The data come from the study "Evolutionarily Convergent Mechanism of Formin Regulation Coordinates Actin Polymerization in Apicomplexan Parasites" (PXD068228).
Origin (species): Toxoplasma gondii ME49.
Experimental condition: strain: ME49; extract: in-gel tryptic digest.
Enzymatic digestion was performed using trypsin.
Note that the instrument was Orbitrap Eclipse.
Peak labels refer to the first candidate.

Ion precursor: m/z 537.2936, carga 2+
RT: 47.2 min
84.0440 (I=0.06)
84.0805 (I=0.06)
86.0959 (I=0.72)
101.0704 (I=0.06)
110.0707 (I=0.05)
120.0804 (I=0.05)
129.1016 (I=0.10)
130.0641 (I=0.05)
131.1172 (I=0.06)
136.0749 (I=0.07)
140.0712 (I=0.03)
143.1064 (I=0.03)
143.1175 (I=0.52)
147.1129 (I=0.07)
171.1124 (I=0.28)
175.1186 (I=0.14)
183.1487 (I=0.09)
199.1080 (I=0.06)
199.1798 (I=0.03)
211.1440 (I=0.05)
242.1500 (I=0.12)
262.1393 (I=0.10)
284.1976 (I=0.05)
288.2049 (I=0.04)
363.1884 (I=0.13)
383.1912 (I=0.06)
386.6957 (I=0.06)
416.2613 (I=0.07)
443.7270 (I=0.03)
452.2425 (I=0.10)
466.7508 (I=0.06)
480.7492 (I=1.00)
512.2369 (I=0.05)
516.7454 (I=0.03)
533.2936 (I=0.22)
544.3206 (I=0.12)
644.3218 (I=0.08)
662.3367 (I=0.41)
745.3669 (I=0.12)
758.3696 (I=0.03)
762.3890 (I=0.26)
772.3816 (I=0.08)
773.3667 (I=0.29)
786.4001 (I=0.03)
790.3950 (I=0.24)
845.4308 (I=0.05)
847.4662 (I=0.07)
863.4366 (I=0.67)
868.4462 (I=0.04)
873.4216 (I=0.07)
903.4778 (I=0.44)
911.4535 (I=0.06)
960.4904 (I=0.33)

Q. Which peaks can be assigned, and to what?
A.
ion	m/z
Imm-E-H2O	84.0440
Imm-K-NH3	84.0805
Imm-L/I	86.0959
Imm-Q	101.0704
y1-H2O	129.1016
a2	143.1175
y1	147.1129
b2	171.1124
LQ internal	242.1500
y2	262.1393
b3	284.1976
y3	363.1884
y7-H2O++	386.6957
y8-NH3++	443.7270
y8++	452.2425
y5	533.2936
y6-H2O	644.3218
y6	662.3367
y7-H2O	772.3816
y7-NH3	773.3667
y7	790.3950
y8	903.4778

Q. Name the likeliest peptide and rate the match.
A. GILQEGLTDK
Posterior probability: 0.99

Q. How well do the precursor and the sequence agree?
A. Compared with the calculated m/z (537.2955), the error amounts to -3.5 ppm.